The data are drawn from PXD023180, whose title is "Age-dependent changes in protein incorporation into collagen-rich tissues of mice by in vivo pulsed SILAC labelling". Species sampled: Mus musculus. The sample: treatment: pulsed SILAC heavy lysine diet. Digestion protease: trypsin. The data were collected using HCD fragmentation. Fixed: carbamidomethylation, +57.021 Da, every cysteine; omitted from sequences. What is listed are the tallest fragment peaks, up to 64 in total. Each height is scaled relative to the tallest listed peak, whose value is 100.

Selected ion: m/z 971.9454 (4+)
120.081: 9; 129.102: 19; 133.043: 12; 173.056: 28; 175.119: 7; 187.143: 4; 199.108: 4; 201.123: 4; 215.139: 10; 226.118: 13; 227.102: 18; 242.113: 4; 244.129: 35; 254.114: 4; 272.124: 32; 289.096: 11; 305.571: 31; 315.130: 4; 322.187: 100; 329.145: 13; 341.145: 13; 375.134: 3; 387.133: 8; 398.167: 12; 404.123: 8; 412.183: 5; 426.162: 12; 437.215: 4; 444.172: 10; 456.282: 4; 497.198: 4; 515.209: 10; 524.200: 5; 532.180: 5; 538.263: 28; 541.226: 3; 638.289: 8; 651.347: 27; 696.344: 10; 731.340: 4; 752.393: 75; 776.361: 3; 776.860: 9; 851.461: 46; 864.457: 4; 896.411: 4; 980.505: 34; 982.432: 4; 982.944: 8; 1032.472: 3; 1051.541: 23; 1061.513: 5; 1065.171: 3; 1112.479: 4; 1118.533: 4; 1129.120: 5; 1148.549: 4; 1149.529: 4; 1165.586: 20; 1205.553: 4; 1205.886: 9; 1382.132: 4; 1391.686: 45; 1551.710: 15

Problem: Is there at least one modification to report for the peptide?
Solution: None.

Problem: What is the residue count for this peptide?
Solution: 35 amino acid residues.

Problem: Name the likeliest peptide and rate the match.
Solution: DGVGDACQGDFDADKVIDKIDVCPENAEVTLTDFR
Certainty: 0.99

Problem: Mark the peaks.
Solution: 120.081 imm. F | 133.043 imm. C(cam) | 173.056 b2 | 175.119 y1 | 187.143 TL-28 internal | 199.108 PE-28 internal | 201.123 VT internal | 215.139 TL internal | 227.102 PE internal | 244.129 a3 | 254.114 b3-18 | 272.124 b3 | 289.096 CQ internal | 315.130 ENA internal | 322.187 y2 | 329.145 b4 | 341.145 PEN internal | 375.134 DVC internal | 387.133 CPE internal | 404.123 GDAC internal | 412.183 PENA internal | 426.162 b5-18 | 437.215 y3 | 444.172 b5 | 456.282 DKVI internal | 497.198 b6-18 | 515.209 b6 | 538.263 y4 | 541.226 PENAE internal | 651.347 y5 | 696.344 y12(2+) | 752.393 y6 | 776.361 y13(2+) | 851.461 y7 | 980.505 y8 | 1051.541 y9 | 1061.513 y18(2+) | 1148.549 y10-17 | 1165.586 y10 | 1391.686 y12 | 1551.710 y13

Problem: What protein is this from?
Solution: Cartilage oligomeric matrix protein (Comp, Q9R0G6), residues 496 to 530 (other genes whose proteins hold it: 1).

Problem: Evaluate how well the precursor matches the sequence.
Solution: The calculated m/z equals 971.9452; accordingly, the error equals +0.2 ppm.